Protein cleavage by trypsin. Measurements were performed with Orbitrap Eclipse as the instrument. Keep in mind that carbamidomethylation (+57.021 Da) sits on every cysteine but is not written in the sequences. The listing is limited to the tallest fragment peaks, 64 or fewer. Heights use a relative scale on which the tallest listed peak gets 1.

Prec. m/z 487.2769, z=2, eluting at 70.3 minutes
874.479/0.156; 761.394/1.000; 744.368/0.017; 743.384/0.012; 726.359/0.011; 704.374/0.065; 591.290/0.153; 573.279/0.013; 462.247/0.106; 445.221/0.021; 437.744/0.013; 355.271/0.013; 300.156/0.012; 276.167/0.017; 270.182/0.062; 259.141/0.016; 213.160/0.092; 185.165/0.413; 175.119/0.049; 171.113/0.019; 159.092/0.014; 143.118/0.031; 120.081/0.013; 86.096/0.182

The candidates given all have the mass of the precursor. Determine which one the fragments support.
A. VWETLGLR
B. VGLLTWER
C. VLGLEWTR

VLGLEWTR, labeled C.

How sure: near certain, 99%
Fragment assignments:
- y1, 175.119
- y2, 276.167
- y3, 462.247
- y4, 591.290
- y5, 704.374
- y6, 761.394
- y7, 874.479
- y7^2, 437.744
- b2, 213.160
- b3, 270.182
- y2-17, 259.141
- y3-17, 445.221
- y4-18, 573.279
- y6-18, 743.384
- y6-17, 744.368
- a2, 185.165
- int(LG-28), 143.118
- int(LG), 171.113
- int(GLE), 300.156
- imm L/I, 86.096
- imm W, 159.092